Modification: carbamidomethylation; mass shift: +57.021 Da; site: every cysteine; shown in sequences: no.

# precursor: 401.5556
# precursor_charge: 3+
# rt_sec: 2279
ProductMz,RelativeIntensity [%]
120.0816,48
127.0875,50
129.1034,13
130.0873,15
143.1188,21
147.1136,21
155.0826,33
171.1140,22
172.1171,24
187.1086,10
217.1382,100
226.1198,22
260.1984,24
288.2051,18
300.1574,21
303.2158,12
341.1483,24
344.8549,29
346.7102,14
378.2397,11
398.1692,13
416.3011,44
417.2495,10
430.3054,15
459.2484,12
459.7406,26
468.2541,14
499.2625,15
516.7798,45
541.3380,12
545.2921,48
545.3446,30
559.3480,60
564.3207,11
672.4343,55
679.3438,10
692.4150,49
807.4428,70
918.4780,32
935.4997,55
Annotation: y1 +K (147.1136) | y2 +R (303.2158) | y3 +L (416.3011) | y4 +E (545.3446) | y5 +F (692.4150) | y5++ (346.7102) | y6 +D (807.4428) | y7 +Q (935.4997) | y7++ (468.2541) | y8++ +P (516.7798) | y8+++ (344.8549) | y9++ +G (545.2921) | b2 +LG (171.1140) | y1-H2O (129.1034) | y1-NH3 (130.0873) | y7-NH3 (918.4780) | y7-H2O++ (459.2484) | y7-NH3++ (459.7406) | a2 (143.1188) | internal-GP-CO (127.0875) | internal-GP (155.0826) | internal-PQ (226.1198) | internal-PQD (341.1483) | internal-GPQD (398.1692) | Imm-F (120.0816)
Best match: LGPQDFELRK (confident)
Elemental formula: C54H87N15O16
Intensity explained: 66%
Backbone bonds with an ion: 9 of 9
Protein: Ribosomal protein S6 kinase (LOC113504422, A0A7E5WP50)
Position in protein: 69-78
Species: Trichoplusia ni
Neutral mass: 1201.645 Da
Residues whose order the peaks leave open: none

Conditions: Sample: Trichoplusia ni. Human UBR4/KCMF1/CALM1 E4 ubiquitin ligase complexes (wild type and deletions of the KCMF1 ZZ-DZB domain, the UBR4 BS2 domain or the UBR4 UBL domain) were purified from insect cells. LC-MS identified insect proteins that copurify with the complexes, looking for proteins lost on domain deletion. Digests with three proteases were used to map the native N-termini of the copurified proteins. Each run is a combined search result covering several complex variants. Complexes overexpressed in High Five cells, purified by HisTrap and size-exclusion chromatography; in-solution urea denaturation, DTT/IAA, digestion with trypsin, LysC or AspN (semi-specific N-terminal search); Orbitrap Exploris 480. Sample conditions: strain: High Five cells; material: purified recombinant human UBR4/KCMF1/CALM1 complex with copurified insect proteins; extract: HisTrap affinity and size-exclusion purification. Digestion enzyme: trypsin. How were the spectra acquired? On Orbitrap Exploris 480, using HCD.